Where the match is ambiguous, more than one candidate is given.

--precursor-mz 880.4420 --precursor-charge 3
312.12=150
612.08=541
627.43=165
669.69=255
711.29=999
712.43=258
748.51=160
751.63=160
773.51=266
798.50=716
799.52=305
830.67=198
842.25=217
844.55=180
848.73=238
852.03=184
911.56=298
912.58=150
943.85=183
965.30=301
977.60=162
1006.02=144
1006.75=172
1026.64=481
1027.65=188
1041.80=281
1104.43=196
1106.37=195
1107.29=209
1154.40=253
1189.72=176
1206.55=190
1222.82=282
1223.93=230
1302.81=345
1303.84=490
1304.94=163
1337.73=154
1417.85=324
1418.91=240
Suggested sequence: DLTVEAGSGLM(ox)VLDPVDISGGYTSVK
ID confidence: 99%
Next best: none in contention
Formula: C114H187N27O42S
Calculated mass: 2638.3048 Da
Error: -0.2 ppm
Cleavages seen: 14 of 25
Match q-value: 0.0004
Neutral mass: 2638.304 Da
Peak assignments: {"798.50": "y8", "911.56": "y9 +I", "1026.64": "y10 +D", "1222.82": "y12 +PV", "612.08": "y12^2+", "1337.73": "y13 +D", "669.69": "y13^2+", "977.60": "y19^2+", "1006.02": "y20^2+ +G", "1041.80": "y21^2+ +A", "1106.37": "y22^2+ +E", "1206.55": "y24^2+ +TV", "773.51": "b8", "1189.72": "b12", "1302.81": "b13 +L", "1417.85": "b14 +D", "965.30": "b19^2+", "1154.40": "b23^2+", "799.52": "y8 iso1", "912.58": "y9 iso1", "1027.65": "y10 iso1", "1223.93": "y12 iso1", "1418.91": "b14 iso1"}

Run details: The material is from Populus tremula x Populus alba. Sample conditions: strain: INRA 717-1B4; material: leaf; extract: chitin bead affinity pull-down, SDS-PAGE gel slice in-gel tryptic digest. The peptides result from digestion with trypsin. The data come from LTQ Orbitrap Velos. Fragment m/z values are accurate only to about 0.5.